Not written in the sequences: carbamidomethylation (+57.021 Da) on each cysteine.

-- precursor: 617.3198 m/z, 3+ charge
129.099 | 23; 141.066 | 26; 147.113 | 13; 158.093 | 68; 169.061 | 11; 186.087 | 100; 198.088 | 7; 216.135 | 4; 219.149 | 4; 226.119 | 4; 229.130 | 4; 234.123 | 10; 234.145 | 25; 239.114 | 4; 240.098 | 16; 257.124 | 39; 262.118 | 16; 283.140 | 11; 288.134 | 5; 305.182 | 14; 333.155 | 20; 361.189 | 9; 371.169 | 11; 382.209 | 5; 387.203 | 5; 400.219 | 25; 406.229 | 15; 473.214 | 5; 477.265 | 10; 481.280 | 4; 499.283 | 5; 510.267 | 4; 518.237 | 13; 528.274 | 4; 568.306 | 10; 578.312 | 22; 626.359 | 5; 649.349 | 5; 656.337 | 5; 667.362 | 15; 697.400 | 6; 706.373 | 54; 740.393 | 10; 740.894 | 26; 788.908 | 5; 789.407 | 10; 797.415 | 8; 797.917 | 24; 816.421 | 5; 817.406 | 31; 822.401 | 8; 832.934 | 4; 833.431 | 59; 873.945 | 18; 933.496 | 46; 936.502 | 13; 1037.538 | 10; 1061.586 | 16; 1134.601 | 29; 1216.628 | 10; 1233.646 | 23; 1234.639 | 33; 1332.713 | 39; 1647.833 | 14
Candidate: NAANFVGDKVQGATATASK
Probability correct: 99%
Runners-up: -
Monoisotopic mass: 1848.9330 Da; Precursor error: +2.5 ppm; Explained intensity: 68%; Cleavages seen: 15 of 18; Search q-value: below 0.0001; Source protein: Glucose-repressible protein (SMACR_02601, A0A8S9A659); Residues: 6-24; Taxon: Sordaria macrospora
Annotation: 147.11: y1, 234.15: y2, 305.18: y3, 406.23: y4, 477.27: y5, 578.31: y6, 649.35: y7, 706.37: y8, 933.50: y10, 1061.59: y11, 1233.65: y13, 1332.71: y14, 740.39: y15++, 797.42: y16++, 832.93: y17++, 186.09: b2, 257.12: b3, 371.17: b4, 518.24: b5, 216.14: y2-H2O, 816.42: y9-H2O, 817.41: y9-NH3, 1216.63: y13-NH3, 788.91: y16-NH3++, 1647.83: y17-NH3, 169.06: b2-NH3, 239.11: b3-H2O, 240.10: b3-NH3, 158.09: a2, 229.13: a3, 234.12: int NF-CO, 262.12: int NF, 333.16: int ANF, 361.19: int NFV, 400.22: int VGDK, 1234.64: y13 isotope

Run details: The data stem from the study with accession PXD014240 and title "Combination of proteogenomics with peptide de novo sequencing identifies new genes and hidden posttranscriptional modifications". Biological source: Sordaria macrospora. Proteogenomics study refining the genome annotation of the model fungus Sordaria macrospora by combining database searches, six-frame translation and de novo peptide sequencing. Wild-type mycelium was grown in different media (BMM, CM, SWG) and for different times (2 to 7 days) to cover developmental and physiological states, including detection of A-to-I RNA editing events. Digest: trypsin.